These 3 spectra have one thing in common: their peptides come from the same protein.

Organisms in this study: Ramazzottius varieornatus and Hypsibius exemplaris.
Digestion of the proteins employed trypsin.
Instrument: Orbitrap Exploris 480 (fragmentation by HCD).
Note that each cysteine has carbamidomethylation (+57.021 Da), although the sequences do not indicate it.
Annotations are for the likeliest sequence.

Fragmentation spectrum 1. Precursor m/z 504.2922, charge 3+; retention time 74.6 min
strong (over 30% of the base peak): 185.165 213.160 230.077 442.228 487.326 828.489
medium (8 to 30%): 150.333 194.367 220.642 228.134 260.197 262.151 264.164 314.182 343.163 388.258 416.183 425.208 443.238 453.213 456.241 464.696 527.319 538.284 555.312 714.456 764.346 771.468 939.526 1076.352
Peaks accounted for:
ion	m/z
a_2	185.165
b_2	213.160
internal-VQ	228.134
internal-ND	230.077
y_2	260.197
internal-NDI	343.163
y_3	388.258
b_4-NH3	425.208
b_4	442.228
y_4	487.326
a_5	527.319
b_5-NH3	538.284
b_5	555.312
y_7	714.456
y_8	771.468
y_9	828.489
y_10-NH3	939.526
Sequence: LVNDIQGGGGIVQLK
Reliability: 0.99

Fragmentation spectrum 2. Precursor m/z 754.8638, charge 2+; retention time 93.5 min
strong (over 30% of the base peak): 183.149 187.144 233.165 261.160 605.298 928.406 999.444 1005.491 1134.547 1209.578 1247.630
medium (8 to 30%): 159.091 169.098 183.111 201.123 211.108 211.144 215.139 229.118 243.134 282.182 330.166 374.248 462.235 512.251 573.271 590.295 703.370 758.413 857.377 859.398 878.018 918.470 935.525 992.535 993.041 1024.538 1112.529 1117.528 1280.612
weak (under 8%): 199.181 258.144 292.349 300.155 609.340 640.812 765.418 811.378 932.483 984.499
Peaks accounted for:
ion	m/z
a_2	201.123
b_2-H2O	211.108
b_2	229.118
internal-APL	282.182
b_3	300.155
y_4	512.251
y_11^2+	605.298
y_12^2+	640.812
y_7	857.377
y_8	928.406
y_9	999.444
y_10	1112.529
y_11	1209.578
y_12	1280.612
Sequence: EVAPLAATEDMFSK
Reliability: 0.90

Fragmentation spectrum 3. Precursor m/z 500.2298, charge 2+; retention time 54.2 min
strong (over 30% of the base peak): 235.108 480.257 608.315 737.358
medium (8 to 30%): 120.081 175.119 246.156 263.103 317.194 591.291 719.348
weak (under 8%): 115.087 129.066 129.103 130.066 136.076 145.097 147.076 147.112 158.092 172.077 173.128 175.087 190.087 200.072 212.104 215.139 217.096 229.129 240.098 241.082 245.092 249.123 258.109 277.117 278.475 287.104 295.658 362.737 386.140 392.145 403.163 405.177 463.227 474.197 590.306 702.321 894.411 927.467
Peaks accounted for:
ion	m/z
Imm-F	120.081
Imm-Y	136.076
y_1-NH3	158.092
y_1	175.119
y_2-NH3	229.129
a_2	235.108
internal-EQ-H2O	240.098
b_2-H2O	245.092
y_2	246.156
internal-FE-CO	249.123
internal-EQ	258.109
b_2	263.103
internal-FE	277.117
y_3	317.194
b_3	392.145
internal-FEQ	405.177
y_4-NH3	463.227
y_4	480.257
y_5-NH3	591.291
y_5	608.315
y_6-H2O	719.348
y_6	737.358
Sequence: DFEQYAAR
Reliability: 0.99

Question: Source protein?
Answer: Gamma-glutamyltransferase (RvY_18492-1, A0A1D1W5Y9, Ramazzottius varieornatus).

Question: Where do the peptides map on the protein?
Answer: EVAPLAATEDMFSK (195-208), LVNDIQGGGGIVQLK (336-350), DFEQYAAR (351-358).

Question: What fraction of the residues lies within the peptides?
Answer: The peptides cover 37 of the 683 residues, i.e. 5%.